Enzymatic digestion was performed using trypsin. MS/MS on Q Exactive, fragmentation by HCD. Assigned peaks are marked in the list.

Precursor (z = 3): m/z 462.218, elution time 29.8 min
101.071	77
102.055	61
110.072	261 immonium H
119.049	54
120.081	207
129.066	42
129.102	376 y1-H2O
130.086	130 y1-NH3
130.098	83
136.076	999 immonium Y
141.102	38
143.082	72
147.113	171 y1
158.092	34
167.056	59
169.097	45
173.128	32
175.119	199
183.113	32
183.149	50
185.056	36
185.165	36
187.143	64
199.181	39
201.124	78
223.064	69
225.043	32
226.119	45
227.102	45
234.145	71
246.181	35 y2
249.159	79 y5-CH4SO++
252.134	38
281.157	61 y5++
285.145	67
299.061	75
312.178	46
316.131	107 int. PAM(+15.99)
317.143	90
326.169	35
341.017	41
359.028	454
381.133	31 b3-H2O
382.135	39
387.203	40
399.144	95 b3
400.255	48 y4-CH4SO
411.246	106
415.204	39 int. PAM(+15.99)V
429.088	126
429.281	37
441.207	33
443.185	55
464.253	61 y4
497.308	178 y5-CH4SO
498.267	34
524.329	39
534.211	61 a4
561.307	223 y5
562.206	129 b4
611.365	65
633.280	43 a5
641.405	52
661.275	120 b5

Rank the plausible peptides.
1. M(+15.99)NHYVYPAM(+15.99)VK (confidence 0.99)

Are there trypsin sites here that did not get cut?
There are none.